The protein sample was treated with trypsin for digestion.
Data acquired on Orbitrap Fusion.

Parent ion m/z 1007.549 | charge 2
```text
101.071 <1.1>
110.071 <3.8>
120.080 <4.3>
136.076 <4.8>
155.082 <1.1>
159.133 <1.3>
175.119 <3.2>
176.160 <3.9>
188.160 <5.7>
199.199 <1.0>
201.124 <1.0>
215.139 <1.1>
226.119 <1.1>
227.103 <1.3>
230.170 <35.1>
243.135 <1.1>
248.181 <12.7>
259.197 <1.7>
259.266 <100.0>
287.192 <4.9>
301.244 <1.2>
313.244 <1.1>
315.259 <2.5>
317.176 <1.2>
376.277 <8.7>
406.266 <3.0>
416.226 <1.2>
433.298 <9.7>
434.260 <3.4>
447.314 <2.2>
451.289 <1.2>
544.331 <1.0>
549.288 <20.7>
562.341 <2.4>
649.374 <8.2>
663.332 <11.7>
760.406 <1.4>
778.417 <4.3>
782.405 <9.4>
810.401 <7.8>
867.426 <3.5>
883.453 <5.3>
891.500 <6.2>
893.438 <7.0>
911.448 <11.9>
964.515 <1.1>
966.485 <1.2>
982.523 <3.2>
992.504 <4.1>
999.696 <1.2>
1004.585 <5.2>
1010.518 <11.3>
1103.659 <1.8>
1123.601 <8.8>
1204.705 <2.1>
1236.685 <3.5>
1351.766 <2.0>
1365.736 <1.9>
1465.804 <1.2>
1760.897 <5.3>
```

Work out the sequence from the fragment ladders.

The precursor, m/z 1007.549 with charge state 2+, has neutral mass 2013.083 Da.

Stepping through the y ions from the C-terminus, beginning from water plus a proton (19.018):
y1 376.277: +357.259 = K(+229.16)
y2 433.298: +57.021 = G
y3 562.341: +129.043 = E
y4 649.374: +87.033 = S
y5 778.417: +129.043 = E
y6 891.500: +113.083 = L/I
y7 1004.585: +113.085 = L/I
y8 1103.659: +99.074 = V
y9 1204.705: +101.046 = T
y10 1351.766: +147.061 = F
y11 1465.804: +114.038 = N
The whole peptide (MH+) lies 548.29 above the last y ion, matching an unresolved gap

b series | from N-terminus | start H+ (1.007):
b1 287.192: +286.185 = G with the terminal +229.16
b2 434.260: +147.068 = F
b3 549.288: +115.028 = D
b4 663.332: +114.044 = N
b5 810.401: +147.069 = F
b6 911.448: +101.047 = T
b7 1010.518: +99.070 = V
b8 1123.601: +113.083 = L/I
b9 1236.685: +113.084 = L/I
b10 1365.736: +129.051 = E

The matched peptide reads (tmt)-GFDNFTVLLESEGK(tmt) and has a calculated mass of 2013.082 Da. These steps cannot tell L from I.

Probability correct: 99%
Peak labels:
imm F 120.080
int. TV 201.124
int. LE-CO 215.139
intact tag 230.170
int. LE 243.135
a1+ 259.197
b1+ 287.192
y1+ 376.277
a2+ 406.266
y2+ 433.298
b2+ 434.260
y3-H2O+ 544.331
b3+ 549.288
y3+ 562.341
y4+ 649.374
b4+ 663.332
y5-H2O+ 760.406
y5+ 778.417
y12-NH3++ 782.405
b5+ 810.401
a6+ 883.453
y6+ 891.500
b6-H2O+ 893.438
b6+ 911.448
a7+ 982.523
b7-H2O+ 992.504
y7+ 1004.585
b7+ 1010.518
y8+ 1103.659
b8+ 1123.601
y9+ 1204.705
b9+ 1236.685
y10+ 1351.766
b10+ 1365.736
y11+ 1465.804